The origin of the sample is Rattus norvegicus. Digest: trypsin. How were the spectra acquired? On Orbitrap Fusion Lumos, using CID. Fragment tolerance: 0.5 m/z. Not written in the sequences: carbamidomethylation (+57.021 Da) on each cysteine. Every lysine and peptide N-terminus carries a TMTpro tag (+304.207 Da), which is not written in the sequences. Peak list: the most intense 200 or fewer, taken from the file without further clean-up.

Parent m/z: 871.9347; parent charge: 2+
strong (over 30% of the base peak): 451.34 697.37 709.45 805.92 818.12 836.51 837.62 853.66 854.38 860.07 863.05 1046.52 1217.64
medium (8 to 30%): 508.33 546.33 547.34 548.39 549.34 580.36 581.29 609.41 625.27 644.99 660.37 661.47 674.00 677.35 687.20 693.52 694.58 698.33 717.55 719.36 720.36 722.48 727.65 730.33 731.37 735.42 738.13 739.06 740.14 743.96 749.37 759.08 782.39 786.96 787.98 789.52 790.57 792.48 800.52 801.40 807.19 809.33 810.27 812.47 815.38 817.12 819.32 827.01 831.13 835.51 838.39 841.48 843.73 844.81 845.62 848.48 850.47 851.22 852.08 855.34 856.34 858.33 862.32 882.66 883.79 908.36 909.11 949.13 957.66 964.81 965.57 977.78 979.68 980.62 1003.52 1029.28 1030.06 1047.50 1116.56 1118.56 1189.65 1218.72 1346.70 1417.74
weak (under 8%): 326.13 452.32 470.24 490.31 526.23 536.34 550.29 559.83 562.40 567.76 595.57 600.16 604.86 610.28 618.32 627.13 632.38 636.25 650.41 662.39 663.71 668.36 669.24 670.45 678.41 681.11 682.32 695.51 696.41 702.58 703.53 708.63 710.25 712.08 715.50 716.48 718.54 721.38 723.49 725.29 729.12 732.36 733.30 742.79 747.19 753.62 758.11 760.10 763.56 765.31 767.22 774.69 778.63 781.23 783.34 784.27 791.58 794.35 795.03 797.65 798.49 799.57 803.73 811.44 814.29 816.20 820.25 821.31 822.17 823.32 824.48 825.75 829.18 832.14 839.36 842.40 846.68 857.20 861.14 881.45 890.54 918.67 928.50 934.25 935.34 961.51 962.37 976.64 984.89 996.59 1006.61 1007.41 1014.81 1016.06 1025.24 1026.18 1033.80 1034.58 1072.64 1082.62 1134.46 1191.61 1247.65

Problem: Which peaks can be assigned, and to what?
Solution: [(326.13, "y2+"), (526.23, "y4+"), (625.27, "y5+"), (697.37, "b3+"), (698.33, "b3+ isotope"), (794.35, "b4+"), (863.05, "prec-H2O++"), (1046.52, "y9+"), (1047.50, "y9+ isotope"), (1118.56, "b7+"), (1217.64, "b8+"), (1218.72, "b8+ isotope"), (1346.70, "b9+"), (1417.74, "b10+")]

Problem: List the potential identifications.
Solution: NMFPPNLVEACF (0.99)

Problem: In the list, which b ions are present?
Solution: b3, b4, b7, b8, b9 and b10.

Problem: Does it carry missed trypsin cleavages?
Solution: No site was missed.